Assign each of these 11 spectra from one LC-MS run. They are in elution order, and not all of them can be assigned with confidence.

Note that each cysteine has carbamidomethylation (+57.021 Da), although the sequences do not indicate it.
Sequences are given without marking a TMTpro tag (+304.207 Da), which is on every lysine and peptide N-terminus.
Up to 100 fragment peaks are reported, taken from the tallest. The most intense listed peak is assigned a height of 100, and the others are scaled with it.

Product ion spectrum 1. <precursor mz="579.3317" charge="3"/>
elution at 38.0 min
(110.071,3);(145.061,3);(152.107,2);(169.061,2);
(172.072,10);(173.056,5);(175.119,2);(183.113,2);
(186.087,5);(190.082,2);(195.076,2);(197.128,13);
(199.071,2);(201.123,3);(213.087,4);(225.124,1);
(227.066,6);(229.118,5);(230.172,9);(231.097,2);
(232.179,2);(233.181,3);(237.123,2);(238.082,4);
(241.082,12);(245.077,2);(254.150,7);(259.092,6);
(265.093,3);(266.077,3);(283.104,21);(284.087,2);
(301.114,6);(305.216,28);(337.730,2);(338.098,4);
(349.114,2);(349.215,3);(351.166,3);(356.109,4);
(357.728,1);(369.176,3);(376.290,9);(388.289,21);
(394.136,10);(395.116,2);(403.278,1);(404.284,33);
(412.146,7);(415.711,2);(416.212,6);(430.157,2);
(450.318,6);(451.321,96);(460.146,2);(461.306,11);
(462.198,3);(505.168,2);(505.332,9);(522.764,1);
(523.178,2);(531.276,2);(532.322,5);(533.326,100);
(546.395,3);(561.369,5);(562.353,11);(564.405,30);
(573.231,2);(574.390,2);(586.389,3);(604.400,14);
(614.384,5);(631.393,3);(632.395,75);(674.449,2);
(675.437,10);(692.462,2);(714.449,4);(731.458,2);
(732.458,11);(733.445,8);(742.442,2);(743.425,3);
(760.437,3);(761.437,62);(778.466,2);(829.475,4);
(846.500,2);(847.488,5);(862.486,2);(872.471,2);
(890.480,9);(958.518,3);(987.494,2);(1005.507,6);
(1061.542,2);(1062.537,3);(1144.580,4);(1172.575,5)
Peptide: no reliable match

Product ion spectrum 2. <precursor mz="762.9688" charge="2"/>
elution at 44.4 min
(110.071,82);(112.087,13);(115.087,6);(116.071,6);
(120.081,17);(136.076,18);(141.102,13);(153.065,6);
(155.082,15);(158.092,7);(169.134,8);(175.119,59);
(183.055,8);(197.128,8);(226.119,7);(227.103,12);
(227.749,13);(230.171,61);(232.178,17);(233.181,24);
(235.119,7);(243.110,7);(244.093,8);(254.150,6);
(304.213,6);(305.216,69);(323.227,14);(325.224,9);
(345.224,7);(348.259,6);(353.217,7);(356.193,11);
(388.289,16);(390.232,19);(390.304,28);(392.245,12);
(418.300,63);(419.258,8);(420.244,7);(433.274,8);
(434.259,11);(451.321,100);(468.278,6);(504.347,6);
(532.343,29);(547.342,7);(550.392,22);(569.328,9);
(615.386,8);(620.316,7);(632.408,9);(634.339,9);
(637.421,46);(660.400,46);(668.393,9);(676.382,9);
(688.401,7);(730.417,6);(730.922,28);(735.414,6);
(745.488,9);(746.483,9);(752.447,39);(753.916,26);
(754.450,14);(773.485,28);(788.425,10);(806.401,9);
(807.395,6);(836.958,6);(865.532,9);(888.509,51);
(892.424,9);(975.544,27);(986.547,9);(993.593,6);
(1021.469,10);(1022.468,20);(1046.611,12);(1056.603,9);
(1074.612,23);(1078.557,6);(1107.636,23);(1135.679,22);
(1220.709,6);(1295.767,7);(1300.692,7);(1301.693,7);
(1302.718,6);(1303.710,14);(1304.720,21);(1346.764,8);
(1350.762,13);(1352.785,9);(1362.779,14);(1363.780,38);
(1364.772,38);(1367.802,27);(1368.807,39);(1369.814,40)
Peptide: LNQIDSVK
Est. probability: 99%
Modifications: only the fixed ones; Molecular formula: C55[13C]14H119N13[15N]4O20; Calculated mass: 1523.9168 Da; Cleavages seen: 7 of 7; Termini: one end was not made by the enzyme; Order not shown by the fragments: none
Annotation:
305.216 → intact tag
356.193 → internal NQI
390.304 → a(1)
418.300 → b(1)
433.274 → y(5)^2
451.321 → y(1)
504.347 → a(2)
532.343 → b(2)
550.392 → y(2)
632.408 → a(3)
637.421 → y(3)
660.400 → b(3)
745.488 → a(4)
752.447 → y(4)
754.450 → prec-NH3^2
773.485 → b(4)
865.532 → y(5)
888.509 → b(5)
975.544 → b(6)
993.593 → y(6)
1046.611 → a(7)
1056.603 → b(7)-H2O
1074.612 → b(7)
1107.636 → y(7)

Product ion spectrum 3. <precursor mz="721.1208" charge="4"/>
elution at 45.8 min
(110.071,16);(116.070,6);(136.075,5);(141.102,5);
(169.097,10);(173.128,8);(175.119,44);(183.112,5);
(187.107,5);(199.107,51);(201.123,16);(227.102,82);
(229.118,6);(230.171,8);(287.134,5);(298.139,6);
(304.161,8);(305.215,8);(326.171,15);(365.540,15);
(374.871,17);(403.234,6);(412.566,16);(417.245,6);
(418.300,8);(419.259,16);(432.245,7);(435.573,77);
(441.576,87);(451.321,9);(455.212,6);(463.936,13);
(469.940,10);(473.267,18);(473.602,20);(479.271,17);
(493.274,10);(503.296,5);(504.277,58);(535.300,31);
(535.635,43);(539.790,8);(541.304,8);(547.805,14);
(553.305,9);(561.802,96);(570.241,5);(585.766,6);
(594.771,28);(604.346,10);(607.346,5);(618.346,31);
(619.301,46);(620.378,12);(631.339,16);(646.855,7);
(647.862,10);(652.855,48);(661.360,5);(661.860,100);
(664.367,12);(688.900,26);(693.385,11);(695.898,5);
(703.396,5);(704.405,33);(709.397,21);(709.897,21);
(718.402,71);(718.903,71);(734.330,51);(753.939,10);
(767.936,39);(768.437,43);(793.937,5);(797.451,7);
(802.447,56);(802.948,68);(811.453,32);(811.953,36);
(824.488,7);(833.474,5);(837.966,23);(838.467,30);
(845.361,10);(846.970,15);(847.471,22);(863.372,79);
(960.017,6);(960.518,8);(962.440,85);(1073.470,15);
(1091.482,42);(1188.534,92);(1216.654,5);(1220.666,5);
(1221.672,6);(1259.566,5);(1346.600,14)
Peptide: NPDRPTHLSLVSAPEVEDDSLER selected as M+1
Est. probability: 99%
Modifications: only the fixed ones; Molecular formula: C116[13C]7H199N33[15N]2O44; Calculated mass: 2879.4586 Da; Cleavages seen: 19 of 22; Order not shown by the fragments: P2-D3, R4-T6
Annotation:
110.071 → immonium H
141.102 → internal AP-CO
169.097 → internal AP
173.128 → internal LS-CO
175.119 → y(1)
183.112 → internal LS-H2O
187.107 → internal VS
199.107 → internal PT
201.123 → internal LS
227.102 → internal PE
229.118 → internal EV
287.134 → y(2)-NH3
298.139 → internal APE
304.161 → y(2)
305.215 → intact tag
326.171 → internal PEV
374.871 → b(7)^3
412.566 → b(8)^3
417.245 → y(3)
419.259 → b(1)
441.576 → b(9)^3
455.212 → internal PEVE
479.271 → b(10)^3
493.274 → b(6)^2
504.277 → y(4)
541.304 → b(12)^3
561.802 → b(7)^2
570.241 → internal PEVED
585.766 → y(10)-H2O^2
594.771 → y(10)^2
618.346 → b(8)^2
619.301 → y(5)
631.339 → b(3)
652.855 → b(9)-H2O^2
661.860 → b(9)^2
709.397 → b(10)-H2O^2
709.897 → b(10)-H2O^2 13C
718.402 → b(10)^2
718.903 → b(10)^2 13C
734.330 → y(6)
767.936 → b(11)^2
768.437 → b(11)^2 13C
802.447 → b(12)-H2O^2
802.948 → b(12)-H2O^2 13C
811.453 → b(12)^2
811.953 → b(12)^2 13C
837.966 → b(13)-H2O^2
838.467 → b(13)-H2O^2 13C
845.361 → y(7)-H2O
846.970 → b(13)^2
847.471 → b(13)^2 13C
863.372 → y(7)
960.017 → b(15)^2
960.518 → b(15)^2 13C
962.440 → y(8)
1073.470 → y(9)-H2O
1091.482 → y(9)
1188.534 → y(10)
1259.566 → y(11)
1346.600 → y(12)

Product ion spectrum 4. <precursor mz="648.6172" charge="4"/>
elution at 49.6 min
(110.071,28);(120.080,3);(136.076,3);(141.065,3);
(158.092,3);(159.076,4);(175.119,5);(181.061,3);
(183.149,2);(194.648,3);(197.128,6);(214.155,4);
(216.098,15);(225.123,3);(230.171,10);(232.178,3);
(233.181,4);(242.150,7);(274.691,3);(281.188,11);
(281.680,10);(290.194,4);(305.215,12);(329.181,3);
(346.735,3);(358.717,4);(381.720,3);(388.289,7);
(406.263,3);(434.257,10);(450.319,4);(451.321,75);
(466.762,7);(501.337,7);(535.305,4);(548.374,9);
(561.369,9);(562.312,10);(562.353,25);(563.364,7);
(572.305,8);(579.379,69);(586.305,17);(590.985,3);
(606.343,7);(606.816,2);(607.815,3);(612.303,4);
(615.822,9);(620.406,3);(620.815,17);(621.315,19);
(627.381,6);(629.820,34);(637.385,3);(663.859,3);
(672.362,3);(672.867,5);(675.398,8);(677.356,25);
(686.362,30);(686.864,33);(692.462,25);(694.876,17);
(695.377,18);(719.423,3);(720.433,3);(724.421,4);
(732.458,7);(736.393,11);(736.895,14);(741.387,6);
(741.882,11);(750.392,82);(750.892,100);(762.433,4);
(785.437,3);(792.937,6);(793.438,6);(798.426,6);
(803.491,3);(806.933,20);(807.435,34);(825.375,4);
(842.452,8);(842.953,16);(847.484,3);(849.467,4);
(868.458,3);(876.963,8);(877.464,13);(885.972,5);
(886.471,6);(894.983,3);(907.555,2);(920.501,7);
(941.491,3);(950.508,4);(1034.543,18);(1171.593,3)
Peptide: EQLSSANHSLQLASQIQK selected as M+1
Est. probability: 99%
Modifications: only the fixed ones; Molecular formula: C99[13C]14H190N28[15N]4O36; Calculated mass: 2589.4372 Da; Cleavages seen: 17 of 17; Order not shown by the fragments: none
Annotation:
110.071 → immonium H
141.065 → internal SA-H2O
159.076 → internal SA
214.155 → internal QL-CO
216.098 → internal SQ
242.150 → internal QL
281.680 → y(2)-NH3^2
290.194 → y(2)^2
305.215 → intact tag
329.181 → internal QLS
346.735 → y(3)^2
406.263 → a(1)
434.257 → b(1)
451.321 → y(1)
561.369 → y(2)-H2O
562.312 → b(2)
562.353 → y(2)-NH3
579.379 → y(2)
586.305 → b(8)^2
620.815 → b(9)-H2O^2
621.315 → b(9)-H2O^2 13C
629.820 → b(9)^2
675.398 → b(3)
677.356 → b(10)-H2O^2
686.362 → b(10)^2
686.864 → b(10)^2 13C
692.462 → y(3)
741.387 → b(11)-H2O^2
741.882 → b(11)-NH3^2
750.392 → b(11)^2
750.892 → b(11)^2 13C
762.433 → b(4)
798.426 → b(12)-NH3^2
803.491 → y(4)-NH3
806.933 → b(12)^2
807.435 → b(12)^2 13C
842.452 → b(13)^2
842.953 → b(13)^2 13C
849.467 → b(5)
876.963 → b(14)-H2O^2
877.464 → b(14)-H2O^2 13C
885.972 → b(14)^2
886.471 → b(14)^2 13C
907.555 → y(5)
920.501 → b(6)
941.491 → b(15)-NH3^2
1034.543 → b(7)
1171.593 → b(8)

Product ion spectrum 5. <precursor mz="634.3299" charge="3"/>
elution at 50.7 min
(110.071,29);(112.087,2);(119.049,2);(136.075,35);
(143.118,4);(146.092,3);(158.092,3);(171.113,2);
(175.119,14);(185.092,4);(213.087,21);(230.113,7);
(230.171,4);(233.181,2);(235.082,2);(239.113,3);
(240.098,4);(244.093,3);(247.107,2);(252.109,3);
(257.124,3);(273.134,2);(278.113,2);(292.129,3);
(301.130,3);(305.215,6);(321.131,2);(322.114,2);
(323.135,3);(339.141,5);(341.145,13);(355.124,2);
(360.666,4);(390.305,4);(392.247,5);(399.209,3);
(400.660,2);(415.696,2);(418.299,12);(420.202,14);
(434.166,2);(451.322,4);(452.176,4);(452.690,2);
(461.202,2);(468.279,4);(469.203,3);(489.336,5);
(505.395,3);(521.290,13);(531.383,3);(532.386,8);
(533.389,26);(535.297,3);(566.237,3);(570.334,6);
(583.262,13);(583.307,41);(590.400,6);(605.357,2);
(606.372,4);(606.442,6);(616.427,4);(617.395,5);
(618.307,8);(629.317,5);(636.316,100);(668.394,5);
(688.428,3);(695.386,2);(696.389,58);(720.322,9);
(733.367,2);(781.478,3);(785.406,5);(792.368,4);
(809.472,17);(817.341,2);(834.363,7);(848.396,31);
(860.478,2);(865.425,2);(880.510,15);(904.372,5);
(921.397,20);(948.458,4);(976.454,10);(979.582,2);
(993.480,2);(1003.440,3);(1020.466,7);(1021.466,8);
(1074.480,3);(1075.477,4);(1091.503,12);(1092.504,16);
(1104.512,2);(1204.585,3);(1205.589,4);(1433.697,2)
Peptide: YDLIAVSNHYGGMR selected as M+1
Est. probability: 99%
Modifications: only the fixed ones; Molecular formula: C78[13C]7H131N21[15N]2O24S; Calculated mass: 1898.9634 Da; Cleavages seen: 11 of 13; Order not shown by the fragments: G11-M13
Annotation:
110.071 → immonium H
112.087 → immonium R-NH3
136.075 → immonium Y
143.118 → internal AV-CO
158.092 → y(1)-NH3
171.113 → internal AV
175.119 → y(1)
252.109 → internal NH
273.134 → internal HY-CO
278.113 → internal YGG
301.130 → internal HY
305.215 → intact tag
321.131 → internal SNH-H2O
339.141 → internal SNH
360.666 → y(6)^2
420.202 → y(4)
452.690 → y(8)-NH3^2
461.202 → y(8)^2
468.279 → b(1)
566.237 → y(5)-NH3
583.262 → y(5)
583.307 → b(2)
668.394 → a(3)
696.389 → b(3)
720.322 → y(6)
781.478 → a(4)
809.472 → b(4)
817.341 → y(7)-NH3
834.363 → y(7)
880.510 → b(5)
904.372 → y(8)-NH3
921.397 → y(8)
979.582 → b(6)
1003.440 → y(9)-NH3
1020.466 → y(9)
1021.466 → y(9) 13C
1074.480 → y(10)-NH3
1075.477 → y(10)-NH3 13C
1091.503 → y(10)
1092.504 → y(10) 13C
1204.585 → y(11)
1205.589 → y(11) 13C

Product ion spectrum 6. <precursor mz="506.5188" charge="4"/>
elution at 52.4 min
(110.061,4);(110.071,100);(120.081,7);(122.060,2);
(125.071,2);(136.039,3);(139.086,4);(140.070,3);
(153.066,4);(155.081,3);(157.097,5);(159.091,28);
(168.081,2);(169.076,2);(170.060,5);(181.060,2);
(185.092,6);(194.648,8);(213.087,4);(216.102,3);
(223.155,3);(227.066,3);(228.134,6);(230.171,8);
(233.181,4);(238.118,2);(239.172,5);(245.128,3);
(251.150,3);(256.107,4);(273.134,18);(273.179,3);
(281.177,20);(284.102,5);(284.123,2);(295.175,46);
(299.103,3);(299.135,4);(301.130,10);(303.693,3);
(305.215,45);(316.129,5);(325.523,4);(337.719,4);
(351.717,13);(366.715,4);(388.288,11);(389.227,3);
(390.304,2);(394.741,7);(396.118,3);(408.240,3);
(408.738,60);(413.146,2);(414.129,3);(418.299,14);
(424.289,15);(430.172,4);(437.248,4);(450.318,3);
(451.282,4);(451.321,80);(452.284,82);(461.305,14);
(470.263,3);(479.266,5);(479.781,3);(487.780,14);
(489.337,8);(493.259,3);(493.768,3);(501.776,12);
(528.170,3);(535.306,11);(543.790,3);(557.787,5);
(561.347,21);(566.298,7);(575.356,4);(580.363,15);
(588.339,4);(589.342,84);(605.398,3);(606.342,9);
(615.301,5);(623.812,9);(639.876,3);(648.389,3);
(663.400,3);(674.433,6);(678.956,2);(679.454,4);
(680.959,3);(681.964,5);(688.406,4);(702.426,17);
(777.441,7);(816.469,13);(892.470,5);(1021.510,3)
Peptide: FHINWEDNT(-h2o)EK
Est. probability: 90%
Modifications: dehydration on T9; Molecular formula: C80[13C]14H137N19[15N]4O26; Calculated mass: 2022.0456 Da; Cleavages seen: 10 of 10; Order not shown by the fragments: none
Annotation:
110.071 → immonium H
120.081 → immonium F
159.091 → immonium W
185.092 → internal T(-h2o)E-CO
213.087 → internal T(-h2o)E
223.155 → internal HI-CO
228.134 → internal IN
251.150 → internal HI
273.134 → internal NW-CO
295.175 → b(2)^2
301.130 → internal NW
305.215 → intact tag
316.129 → internal WE
351.717 → b(3)^2
389.227 → y(4)^2
408.738 → b(4)^2
424.289 → a(1)
430.172 → internal NWE
451.321 → y(1)
452.284 → b(1)
493.259 → b(5)-NH3^2
501.776 → b(5)^2
557.787 → b(6)-NH3^2
561.347 → a(2)
566.298 → b(6)^2
580.363 → y(2)
589.342 → b(2)
615.301 → b(7)-NH3^2
623.812 → b(7)^2
663.400 → y(3)
674.433 → a(3)
702.426 → b(3)
777.441 → y(4)
816.469 → b(4)
892.470 → y(5)
1021.510 → y(6)

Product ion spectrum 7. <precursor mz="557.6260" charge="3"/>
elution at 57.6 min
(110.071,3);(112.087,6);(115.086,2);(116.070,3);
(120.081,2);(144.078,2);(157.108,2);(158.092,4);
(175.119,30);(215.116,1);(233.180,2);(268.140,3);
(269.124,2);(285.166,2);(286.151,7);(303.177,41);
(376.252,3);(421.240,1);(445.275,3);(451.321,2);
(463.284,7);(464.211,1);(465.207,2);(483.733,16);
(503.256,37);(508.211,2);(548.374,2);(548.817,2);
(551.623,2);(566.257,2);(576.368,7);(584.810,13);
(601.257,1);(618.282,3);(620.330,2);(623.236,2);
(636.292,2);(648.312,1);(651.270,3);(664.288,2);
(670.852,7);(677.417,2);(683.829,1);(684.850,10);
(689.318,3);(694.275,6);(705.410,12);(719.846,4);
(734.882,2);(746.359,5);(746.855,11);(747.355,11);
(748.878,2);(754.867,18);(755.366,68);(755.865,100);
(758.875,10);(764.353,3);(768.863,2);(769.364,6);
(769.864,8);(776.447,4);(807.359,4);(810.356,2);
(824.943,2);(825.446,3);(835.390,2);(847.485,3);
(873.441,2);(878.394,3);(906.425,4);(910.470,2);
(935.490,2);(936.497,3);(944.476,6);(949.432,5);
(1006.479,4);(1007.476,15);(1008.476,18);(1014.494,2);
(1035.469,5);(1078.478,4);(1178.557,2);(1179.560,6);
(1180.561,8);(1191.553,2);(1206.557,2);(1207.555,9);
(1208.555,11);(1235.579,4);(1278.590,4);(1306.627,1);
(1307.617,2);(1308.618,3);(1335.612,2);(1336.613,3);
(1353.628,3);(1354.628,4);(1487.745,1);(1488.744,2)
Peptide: no confident match

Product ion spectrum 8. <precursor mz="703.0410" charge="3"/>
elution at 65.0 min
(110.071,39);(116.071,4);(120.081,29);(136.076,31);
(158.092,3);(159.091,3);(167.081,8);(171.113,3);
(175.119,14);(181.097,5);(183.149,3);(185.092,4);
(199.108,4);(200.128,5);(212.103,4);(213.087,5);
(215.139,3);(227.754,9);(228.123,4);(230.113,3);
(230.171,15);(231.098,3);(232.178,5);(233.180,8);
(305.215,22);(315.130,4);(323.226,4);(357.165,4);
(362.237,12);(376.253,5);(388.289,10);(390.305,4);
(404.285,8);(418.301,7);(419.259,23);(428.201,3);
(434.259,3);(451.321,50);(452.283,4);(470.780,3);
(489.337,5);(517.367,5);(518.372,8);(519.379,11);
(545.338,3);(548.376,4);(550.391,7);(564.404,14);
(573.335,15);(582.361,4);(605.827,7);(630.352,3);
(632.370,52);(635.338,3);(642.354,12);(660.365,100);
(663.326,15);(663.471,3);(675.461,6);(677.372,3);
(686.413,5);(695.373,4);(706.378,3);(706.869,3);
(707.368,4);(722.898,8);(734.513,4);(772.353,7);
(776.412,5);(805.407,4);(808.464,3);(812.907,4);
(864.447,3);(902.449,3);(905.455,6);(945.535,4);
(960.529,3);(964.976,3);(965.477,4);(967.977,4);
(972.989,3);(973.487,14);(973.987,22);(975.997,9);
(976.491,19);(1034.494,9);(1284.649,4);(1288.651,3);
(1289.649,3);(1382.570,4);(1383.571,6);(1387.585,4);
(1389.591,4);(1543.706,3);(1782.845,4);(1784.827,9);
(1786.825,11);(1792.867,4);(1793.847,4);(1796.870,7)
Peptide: NEDLEEIASTDLK + a sodium ion in place of a proton (+21.982 Da) (site open)
Est. probability: 90%
Annotation:
305.215 → intact tag
419.259 → b(1)
451.321 → y(1)
564.404 → y(2)
635.338 → a(3)
663.326 → b(3)
722.898 → y(10)^2
776.412 → b(4)
905.455 → b(5)
960.529 → y(6)
1034.494 → b(6)
1543.706 → b(11)

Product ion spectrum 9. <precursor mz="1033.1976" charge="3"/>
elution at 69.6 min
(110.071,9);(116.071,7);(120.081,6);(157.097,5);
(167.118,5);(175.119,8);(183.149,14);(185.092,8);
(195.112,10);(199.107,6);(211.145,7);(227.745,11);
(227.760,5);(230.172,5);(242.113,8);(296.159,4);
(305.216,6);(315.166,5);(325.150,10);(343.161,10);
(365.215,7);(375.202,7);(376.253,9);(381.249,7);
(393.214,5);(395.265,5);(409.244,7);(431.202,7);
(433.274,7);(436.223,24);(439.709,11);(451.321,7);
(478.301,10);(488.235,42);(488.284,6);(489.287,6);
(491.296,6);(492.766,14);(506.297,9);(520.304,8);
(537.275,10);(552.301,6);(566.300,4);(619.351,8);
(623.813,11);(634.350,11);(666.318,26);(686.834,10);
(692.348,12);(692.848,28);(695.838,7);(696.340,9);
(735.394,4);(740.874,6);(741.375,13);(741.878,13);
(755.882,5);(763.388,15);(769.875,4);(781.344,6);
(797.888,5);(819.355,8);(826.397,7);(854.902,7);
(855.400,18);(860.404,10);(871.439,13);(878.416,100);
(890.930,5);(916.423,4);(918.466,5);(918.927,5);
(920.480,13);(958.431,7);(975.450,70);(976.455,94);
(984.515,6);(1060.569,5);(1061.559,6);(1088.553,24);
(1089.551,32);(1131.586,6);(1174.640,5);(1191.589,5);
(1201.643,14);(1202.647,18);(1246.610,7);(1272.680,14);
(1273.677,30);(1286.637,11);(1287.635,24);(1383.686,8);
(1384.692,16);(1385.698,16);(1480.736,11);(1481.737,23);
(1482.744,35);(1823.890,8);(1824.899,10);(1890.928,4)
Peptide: AGSNEDPILAPSGTPPPTIPPDETFGGR selected as M+3
Est. probability: 99%
Modifications: only the fixed ones; Molecular formula: C130[13C]7H213N33[15N]2O46; Calculated mass: 3093.5579 Da; Cleavages seen: 20 of 27; Order not shown by the fragments: P11-T14, P17-I19, F25-G27
Annotation:
120.081 → immonium F
175.119 → y(1)
242.113 → internal PSG
296.159 → internal TPP
305.216 → intact tag
325.150 → y(6)-NH3^2
343.161 → internal PSGT
376.253 → b(1)
393.214 → internal TPPP
395.265 → internal PILA
409.244 → internal PPTI
433.274 → b(2)
436.223 → y(4)
439.709 → y(8)^2
488.235 → y(9)^2
506.297 → internal PPPTI
520.304 → b(3)
537.275 → y(5)
634.350 → b(4)
666.318 → y(6)
692.348 → y(13)^2
692.848 → y(13)^2 13C
735.394 → a(5)
740.874 → y(14)^2
741.375 → y(14)^2 13C
741.878 → y(14)^2 13C2
763.388 → b(5)
781.344 → y(7)
854.902 → y(17)-NH3^2
855.400 → y(17)-NH3^2 13C
860.404 → b(6)-H2O
878.416 → b(6)
958.431 → b(7)-NH3
975.450 → y(9)
976.455 → y(9) 13C
1060.569 → y(21)^2
1088.553 → b(8)
1089.551 → b(8) 13C
1201.643 → b(9)
1202.647 → b(9) 13C
1272.680 → b(10)
1273.677 → b(10) 13C
1286.637 → y(12)
1287.635 → y(12) 13C
1383.686 → y(13)
1384.692 → y(13) 13C
1385.698 → y(13) 13C2
1480.736 → y(14)
1481.737 → y(14) 13C
1482.744 → y(14) 13C2

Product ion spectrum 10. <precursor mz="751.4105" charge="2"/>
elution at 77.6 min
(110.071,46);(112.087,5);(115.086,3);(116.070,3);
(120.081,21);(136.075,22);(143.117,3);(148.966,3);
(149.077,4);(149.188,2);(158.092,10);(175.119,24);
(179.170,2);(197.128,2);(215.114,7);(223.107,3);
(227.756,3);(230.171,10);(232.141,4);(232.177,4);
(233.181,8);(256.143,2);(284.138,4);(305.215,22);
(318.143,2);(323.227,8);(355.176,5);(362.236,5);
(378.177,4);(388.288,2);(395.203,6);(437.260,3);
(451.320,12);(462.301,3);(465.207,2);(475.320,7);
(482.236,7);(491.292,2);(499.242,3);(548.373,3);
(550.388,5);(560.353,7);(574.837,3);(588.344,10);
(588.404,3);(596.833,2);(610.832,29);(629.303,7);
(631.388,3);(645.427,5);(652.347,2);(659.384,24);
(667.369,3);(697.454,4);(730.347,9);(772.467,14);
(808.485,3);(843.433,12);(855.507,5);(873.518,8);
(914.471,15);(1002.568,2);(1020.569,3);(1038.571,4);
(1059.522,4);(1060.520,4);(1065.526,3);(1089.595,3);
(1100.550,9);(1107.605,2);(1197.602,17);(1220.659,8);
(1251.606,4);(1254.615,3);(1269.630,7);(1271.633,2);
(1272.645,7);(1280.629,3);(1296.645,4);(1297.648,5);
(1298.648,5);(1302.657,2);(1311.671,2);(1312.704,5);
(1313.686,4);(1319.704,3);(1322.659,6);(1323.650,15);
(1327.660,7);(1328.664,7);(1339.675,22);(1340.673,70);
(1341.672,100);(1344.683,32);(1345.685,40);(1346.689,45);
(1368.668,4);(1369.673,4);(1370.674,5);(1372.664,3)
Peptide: PWALTFSYGR
Est. probability: 99%
Modifications: only the fixed ones; Molecular formula: C66[13C]7H105N15[15N]2O17; Calculated mass: 1500.8050 Da; Cleavages seen: 9 of 9; Order not shown by the fragments: none
Annotation:
112.087 → immonium R-NH3
120.081 → immonium F
136.075 → immonium Y
158.092 → y(1)-NH3
175.119 → y(1)
215.114 → y(2)-NH3
232.141 → y(2)
305.215 → intact tag
378.177 → y(3)-NH3
395.203 → y(3)
465.207 → y(4)-NH3
482.236 → y(4)
560.353 → a(2)
588.344 → b(2)
629.303 → y(5)
631.388 → a(3)
659.384 → b(3)
730.347 → y(6)
772.467 → b(4)
843.433 → y(7)
855.507 → b(5)-H2O
873.518 → b(5)
914.471 → y(8)
1002.568 → b(6)-H2O
1089.595 → b(7)-H2O
1100.550 → y(9)
1107.605 → b(7)

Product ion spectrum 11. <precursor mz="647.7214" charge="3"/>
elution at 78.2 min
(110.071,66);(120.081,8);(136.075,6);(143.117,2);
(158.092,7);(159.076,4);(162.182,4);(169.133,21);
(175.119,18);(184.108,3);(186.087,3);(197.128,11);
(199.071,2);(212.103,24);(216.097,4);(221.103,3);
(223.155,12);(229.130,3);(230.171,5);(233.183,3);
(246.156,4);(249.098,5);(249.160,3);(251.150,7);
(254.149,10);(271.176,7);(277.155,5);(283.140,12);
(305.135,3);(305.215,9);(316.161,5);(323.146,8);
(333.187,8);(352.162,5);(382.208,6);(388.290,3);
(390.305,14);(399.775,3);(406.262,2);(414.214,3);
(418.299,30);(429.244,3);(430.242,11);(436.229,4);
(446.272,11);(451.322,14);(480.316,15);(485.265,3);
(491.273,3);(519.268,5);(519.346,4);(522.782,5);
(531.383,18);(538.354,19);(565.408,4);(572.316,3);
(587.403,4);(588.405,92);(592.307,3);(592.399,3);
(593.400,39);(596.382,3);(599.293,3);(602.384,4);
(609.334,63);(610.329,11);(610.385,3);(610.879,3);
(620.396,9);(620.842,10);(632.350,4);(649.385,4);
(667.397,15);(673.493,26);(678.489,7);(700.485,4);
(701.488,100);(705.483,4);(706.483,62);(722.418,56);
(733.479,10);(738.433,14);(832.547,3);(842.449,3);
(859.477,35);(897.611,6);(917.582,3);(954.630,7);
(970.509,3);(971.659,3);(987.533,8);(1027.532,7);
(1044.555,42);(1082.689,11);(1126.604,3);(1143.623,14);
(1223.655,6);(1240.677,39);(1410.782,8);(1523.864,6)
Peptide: ILGLPVGQHIYLSAR
Est. probability: 90%
Modifications: only the fixed ones; Molecular formula: C84[13C]7H150N22[15N]2O22; Calculated mass: 1940.1532 Da; Cleavages seen: 14 of 14; Termini: one end was not made by the enzyme; Order not shown by the fragments: none
Annotation:
110.071 → immonium H
136.075 → immonium Y
158.092 → y(1)-NH3
159.076 → internal SA
169.133 → internal PV-CO
175.119 → y(1)
186.087 → internal GQ
197.128 → internal PV
223.155 → internal HI-CO
229.130 → y(2)-NH3
246.156 → y(2)
249.160 → internal IY-CO
251.150 → internal HI
254.149 → internal PVG
277.155 → internal IY
305.215 → intact tag
316.161 → y(3)-NH3
323.146 → internal GQH
333.187 → y(3)
382.208 → internal PVGQ
390.305 → a(1)
414.214 → internal HIY
418.299 → b(1)
429.244 → y(4)-NH3
430.242 → y(7)^2
436.229 → internal GQHI
446.272 → y(4)
485.265 → y(8)-H2O^2
519.268 → internal PVGQH
522.782 → y(9)^2
531.383 → b(2)
572.316 → y(10)^2
588.405 → b(3)
592.307 → y(5)-NH3
609.334 → y(5)
620.842 → y(11)^2
632.350 → internal PVGQHI
673.493 → a(4)
701.488 → b(4)
722.418 → y(6)
842.449 → y(7)-NH3
859.477 → y(7)
897.611 → b(6)
954.630 → b(7)
970.509 → y(8)-NH3
987.533 → y(8)
1027.532 → y(9)-NH3
1044.555 → y(9)
1082.689 → b(8)
1126.604 → y(10)-NH3
1143.623 → y(10)
1223.655 → y(11)-NH3
1240.677 → y(11)
1410.782 → y(13)
1523.864 → y(14)

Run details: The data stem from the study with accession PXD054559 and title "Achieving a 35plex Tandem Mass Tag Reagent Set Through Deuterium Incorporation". Biological source: Homo sapiens. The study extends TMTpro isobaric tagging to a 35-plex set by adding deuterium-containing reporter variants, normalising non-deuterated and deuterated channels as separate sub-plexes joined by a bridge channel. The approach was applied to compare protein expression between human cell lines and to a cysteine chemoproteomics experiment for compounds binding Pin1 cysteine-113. Experimental condition: material: cells. Protein cleavage by trypsin. Fragmentation: HCD.